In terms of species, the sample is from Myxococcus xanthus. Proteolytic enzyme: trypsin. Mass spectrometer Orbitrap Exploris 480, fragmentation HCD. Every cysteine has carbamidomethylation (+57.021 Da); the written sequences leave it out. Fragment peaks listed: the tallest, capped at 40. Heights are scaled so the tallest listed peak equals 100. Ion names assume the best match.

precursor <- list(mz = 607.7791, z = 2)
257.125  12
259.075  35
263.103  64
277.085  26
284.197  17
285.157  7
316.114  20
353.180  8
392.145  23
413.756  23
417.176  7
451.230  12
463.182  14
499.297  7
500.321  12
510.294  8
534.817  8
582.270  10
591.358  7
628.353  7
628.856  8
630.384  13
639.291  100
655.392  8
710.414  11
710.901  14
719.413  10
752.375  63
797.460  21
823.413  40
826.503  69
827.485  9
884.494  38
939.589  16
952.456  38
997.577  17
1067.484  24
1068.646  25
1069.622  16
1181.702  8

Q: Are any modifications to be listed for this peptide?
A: No modifications to list.

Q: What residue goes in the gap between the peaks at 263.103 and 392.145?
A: A residue mass of 129.043, that of glutamate (E), matches the observed gap of 129.042.

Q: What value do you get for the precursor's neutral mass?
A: Taking the proton mass 1.00728 off the m/z and then multiplying by 2 gives 1213.544 Da.

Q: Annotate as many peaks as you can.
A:
  263.103 b2
  316.114 DEA internal
  392.145 b3
  451.230 y3
  463.182 b4
  582.270 y4
  639.291 y5
  752.375 y6
  823.413 y7
  952.456 y8
  1067.484 y9

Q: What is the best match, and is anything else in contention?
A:
- FDEALGMFER	very high
Likely co-fragmented peptide: ILGVQQIAIGGADKAPLR [z=3] - b3 284.197, y9 884.494, y10 997.577, y12 1181.702